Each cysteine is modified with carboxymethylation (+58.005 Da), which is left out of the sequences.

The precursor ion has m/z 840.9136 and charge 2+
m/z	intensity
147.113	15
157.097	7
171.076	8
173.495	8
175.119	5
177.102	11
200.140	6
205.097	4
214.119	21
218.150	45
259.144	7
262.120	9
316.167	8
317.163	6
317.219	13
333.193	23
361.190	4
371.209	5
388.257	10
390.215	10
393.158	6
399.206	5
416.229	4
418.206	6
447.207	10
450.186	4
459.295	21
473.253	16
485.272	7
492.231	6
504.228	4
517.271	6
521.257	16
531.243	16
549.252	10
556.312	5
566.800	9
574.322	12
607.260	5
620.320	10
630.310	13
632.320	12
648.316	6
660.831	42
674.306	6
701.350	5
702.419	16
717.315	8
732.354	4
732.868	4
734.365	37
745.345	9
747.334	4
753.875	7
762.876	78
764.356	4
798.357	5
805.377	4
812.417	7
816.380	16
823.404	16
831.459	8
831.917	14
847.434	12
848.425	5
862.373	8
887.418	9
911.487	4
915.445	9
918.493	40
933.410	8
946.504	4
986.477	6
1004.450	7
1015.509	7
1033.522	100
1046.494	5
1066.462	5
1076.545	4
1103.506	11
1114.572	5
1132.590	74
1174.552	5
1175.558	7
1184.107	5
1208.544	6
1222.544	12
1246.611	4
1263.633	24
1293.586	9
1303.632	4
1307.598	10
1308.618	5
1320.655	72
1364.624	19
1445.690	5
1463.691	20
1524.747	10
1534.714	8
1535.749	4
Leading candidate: GVGFGMVDSEKDAAVAK
ID confidence: 0.99
Mods: none
Chemical formula: C72H117N19O25S
Monoisotopic mass: 1679.8189 Da
Intensity explained: 75%
Backbone bonds with an ion: 16 of 16
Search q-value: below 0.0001
Protein match: Calsequestrin (CASQ1, A0A8D0QQ55)
Species: Sus scrofa
Residues whose order the peaks leave open: none
Ion assignments: 147.113 (y1) | 157.097 (b2) | 177.102 (internal GF-CO) | 200.140 (y2-H2O) | 205.097 (internal GF) | 214.119 (b3) | 218.150 (y2) | 262.120 (internal GFG) | 317.219 (y3) | 333.193 (a4) | 361.190 (b4) | 388.257 (y4) | 390.215 (a5) | 393.158 (internal GFGM) | 416.229 (y8^2+) | 418.206 (b5) | 459.295 (y5) | 517.271 (y10^2+) | 521.257 (a6) | 531.243 (b6-H2O) | 549.252 (b6) | 556.312 (y6-H2O) | 566.800 (y11^2+) | 574.322 (y6) | 630.310 (b7-H2O) | 632.320 (y12^2+) | 648.316 (b7) | 660.831 (y13^2+) | 674.306 (b14-NH3^2+) | 702.419 (y7) | 732.354 (b15^2+) | 734.365 (y14^2+) | 745.345 (b8-H2O) | 753.875 (y15-H2O^2+) | 762.876 (y15^2+) | 812.417 (y16^2+) | 831.459 (y8) | 831.917 (p-H2O^2+) | 918.493 (y9) | 1015.509 (y10-H2O) | 1033.522 (y10) | 1114.572 (y11-H2O) | 1132.590 (y11) | 1222.544 (b12) | 1246.611 (y12-NH3) | 1263.633 (y12) | 1293.586 (b13) | 1303.632 (y13-NH3) | 1320.655 (y13) | 1364.624 (b14) | 1445.690 (b15-H2O) | 1463.691 (b15) | 1524.747 (y15) | 1534.714 (b16)

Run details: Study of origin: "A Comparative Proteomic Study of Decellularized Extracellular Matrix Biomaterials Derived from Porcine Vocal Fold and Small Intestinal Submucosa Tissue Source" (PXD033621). The sample derives from Sus scrofa. The digesting enzyme was trypsin. Instrument = Orbitrap Fusion.